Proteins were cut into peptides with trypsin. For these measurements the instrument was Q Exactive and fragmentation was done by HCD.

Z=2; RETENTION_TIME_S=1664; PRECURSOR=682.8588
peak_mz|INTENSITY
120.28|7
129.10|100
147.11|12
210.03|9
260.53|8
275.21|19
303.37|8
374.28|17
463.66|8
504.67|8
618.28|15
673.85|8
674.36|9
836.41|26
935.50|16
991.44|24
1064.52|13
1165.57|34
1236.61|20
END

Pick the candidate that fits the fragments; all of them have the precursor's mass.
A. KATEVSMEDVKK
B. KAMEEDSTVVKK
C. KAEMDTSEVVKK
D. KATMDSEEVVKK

Candidate A.

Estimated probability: 99%
Annotation:
m/z 129.10: y1-H2O
m/z 147.11: y1
m/z 275.21: y2
m/z 374.28: y3
m/z 673.85: precursor-H2O++
m/z 674.36: precursor-NH3++
m/z 836.41: y7
m/z 935.50: y8
m/z 991.44: b9
m/z 1064.52: y9
m/z 1165.57: y10
m/z 1236.61: y11